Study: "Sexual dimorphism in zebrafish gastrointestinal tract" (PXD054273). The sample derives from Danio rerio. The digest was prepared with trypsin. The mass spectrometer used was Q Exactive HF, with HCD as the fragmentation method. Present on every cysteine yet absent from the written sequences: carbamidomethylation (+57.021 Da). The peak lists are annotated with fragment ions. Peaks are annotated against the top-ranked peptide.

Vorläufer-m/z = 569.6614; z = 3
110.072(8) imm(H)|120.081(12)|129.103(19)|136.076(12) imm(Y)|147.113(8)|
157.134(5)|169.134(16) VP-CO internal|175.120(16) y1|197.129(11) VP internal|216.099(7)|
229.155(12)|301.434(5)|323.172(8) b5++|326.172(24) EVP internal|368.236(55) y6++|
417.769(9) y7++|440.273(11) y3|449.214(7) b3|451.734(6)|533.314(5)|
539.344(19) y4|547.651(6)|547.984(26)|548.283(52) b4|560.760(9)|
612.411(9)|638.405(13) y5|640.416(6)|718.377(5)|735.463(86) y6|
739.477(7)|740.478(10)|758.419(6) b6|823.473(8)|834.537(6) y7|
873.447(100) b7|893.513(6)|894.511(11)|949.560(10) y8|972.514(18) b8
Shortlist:
1) RYEVPIDVPVVHKR (99%)
Theoretical neutral mass: 1705.9628 Da
Matched intensity: 73%
Backbone bonds with an ion: 10 of 13
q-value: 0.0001
Organism: Danio rerio